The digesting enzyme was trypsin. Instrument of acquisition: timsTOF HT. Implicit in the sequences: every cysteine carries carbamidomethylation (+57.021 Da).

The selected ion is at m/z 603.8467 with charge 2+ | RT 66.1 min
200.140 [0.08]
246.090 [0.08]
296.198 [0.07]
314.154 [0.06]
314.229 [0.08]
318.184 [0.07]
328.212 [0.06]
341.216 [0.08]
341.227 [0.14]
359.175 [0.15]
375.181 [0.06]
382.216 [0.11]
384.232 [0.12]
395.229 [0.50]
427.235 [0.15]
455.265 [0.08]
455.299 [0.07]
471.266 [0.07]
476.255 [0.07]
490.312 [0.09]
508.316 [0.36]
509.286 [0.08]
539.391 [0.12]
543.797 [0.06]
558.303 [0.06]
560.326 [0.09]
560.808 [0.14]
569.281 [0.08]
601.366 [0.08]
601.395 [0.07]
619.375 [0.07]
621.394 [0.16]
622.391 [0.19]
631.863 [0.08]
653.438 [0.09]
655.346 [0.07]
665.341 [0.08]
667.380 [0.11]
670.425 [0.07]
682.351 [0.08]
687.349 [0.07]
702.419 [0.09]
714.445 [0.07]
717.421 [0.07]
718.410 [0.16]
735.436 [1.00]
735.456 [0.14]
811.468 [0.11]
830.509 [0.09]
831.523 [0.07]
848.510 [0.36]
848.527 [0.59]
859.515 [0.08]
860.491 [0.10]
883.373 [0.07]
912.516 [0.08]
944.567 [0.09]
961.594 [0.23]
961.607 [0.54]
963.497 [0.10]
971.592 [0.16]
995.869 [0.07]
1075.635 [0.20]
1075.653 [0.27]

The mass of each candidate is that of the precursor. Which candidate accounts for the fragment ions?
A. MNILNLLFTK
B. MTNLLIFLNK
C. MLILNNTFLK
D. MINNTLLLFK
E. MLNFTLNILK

MNILNLLFTK, option A.

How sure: 0.99
Peak labels: 735.436 y6, 848.527 y7, 961.607 y8, 395.229 y3, 508.316 y4, 1075.653 y9, 621.394 y5, 718.410 y6-17, 359.175 b3, 830.509 y7-18, 341.216 internal NIL, 455.265 internal NILN, 569.281 b5-17, 682.351 b6-17, 246.090 b2, 717.421 y6-18